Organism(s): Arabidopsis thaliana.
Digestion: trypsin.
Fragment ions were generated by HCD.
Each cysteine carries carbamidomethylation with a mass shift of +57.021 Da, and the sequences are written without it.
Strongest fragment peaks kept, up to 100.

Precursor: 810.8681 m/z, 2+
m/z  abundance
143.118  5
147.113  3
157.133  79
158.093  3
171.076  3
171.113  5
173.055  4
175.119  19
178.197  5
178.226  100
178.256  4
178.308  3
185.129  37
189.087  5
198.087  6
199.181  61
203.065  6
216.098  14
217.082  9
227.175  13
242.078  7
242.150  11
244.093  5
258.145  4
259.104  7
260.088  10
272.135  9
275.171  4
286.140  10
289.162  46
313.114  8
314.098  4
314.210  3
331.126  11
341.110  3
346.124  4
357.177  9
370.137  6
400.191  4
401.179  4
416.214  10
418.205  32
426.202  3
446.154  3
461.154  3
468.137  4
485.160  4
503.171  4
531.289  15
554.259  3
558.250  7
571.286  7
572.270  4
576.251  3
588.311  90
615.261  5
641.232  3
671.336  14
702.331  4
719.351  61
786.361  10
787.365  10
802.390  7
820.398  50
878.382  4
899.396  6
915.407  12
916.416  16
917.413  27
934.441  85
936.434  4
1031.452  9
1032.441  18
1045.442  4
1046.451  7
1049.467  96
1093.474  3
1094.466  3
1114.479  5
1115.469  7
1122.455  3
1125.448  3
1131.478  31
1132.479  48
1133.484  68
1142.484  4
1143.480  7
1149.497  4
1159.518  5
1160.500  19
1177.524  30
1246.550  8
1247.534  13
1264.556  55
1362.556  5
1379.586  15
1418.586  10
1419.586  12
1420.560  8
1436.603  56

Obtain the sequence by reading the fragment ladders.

From precursor m/z 810.8681 and charge 2+, the neutral mass comes to 1619.722 Da.

y series (read from the C-terminus; start 19.018, water plus a proton):
y1 175.119: +156.101 = R
y2 289.162: +114.043 = N
y3 418.205: +129.043 = E
y4 531.289: +113.084 = L/I
y5 588.311: +57.022 = G
y6 719.351: +131.040 = M
y7 820.398: +101.047 = T
y8 934.441: +114.043 = N
y9 1049.467: +115.026 = D
y10 1177.524: +128.057 = Q
y11 1264.556: +87.032 = S
y12 1379.586: +115.030 = D
y13 1436.603: +57.017 = G
Interval from the last y ion to the full peptide (MH+): 184.13 = a gap that may be A + L/I (this step gives no order)

From a start of one proton (1.007), the b ions read from the N-terminal end:
b2 185.129: +184.122 = a gap that may be A + L/I (this step gives no order)
b3 242.150: +57.021 = G
b4 357.177: +115.027 = D
b6 572.270: +215.093 = a gap that may be N + T, or Q + S (this step gives no order)

Reading, N- to C-terminus: {184.122}GDSQDNTMGLENR (unresolved stretches are given as masses). Any L could be I.

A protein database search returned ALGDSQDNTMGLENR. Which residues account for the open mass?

184.122 = AL (calculated 184.121)
Total: 1619.721 Da calculated, 1619.722 Da from the precursor.

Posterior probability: 0.99
Ion assignments: 1049.467 -> y9, 588.311 -> y5, 934.441 -> y8, 157.133 -> a2, 719.351 -> y6, 1436.603 -> y13, 1264.556 -> y11, 820.398 -> y7, 289.162 -> y2, 185.129 -> b2, 418.205 -> y3, 1177.524 -> y10, 917.413 -> y8-17, 175.119 -> y1, 1160.500 -> y10-17, 1032.441 -> y9-17, 1379.586 -> y12, 531.289 -> y4, 216.098 -> int. SQ, 1247.534 -> y11-17, 1419.586 -> y13-17, 331.126 -> int. DSQ, 242.150 -> b3, 260.088 -> int. GDS, 1418.586 -> y13-18, 286.140 -> int. LGD, 272.135 -> y2-17, 1031.452 -> y9-18, 357.177 -> b4, 1246.550 -> y11-18, 313.114 -> int. DSQ-18, 802.390 -> y7-18, 242.078 -> int. GDS-18, 571.286 -> y5-17, 203.065 -> int. DS, 198.087 -> int. SQ-18, 1159.518 -> y10-18, 143.118 -> int. LG-28, 1362.556 -> y12-17, 171.113 -> int. LG, 244.093 -> int. QD, 702.331 -> y6-17, 401.179 -> y3-17, 173.055 -> int. GD, 572.270 -> b6, 400.191 -> y3-18, 158.093 -> y1-17, 554.259 -> b6-18, 446.154 -> int. DSQD, 426.202 -> b5-18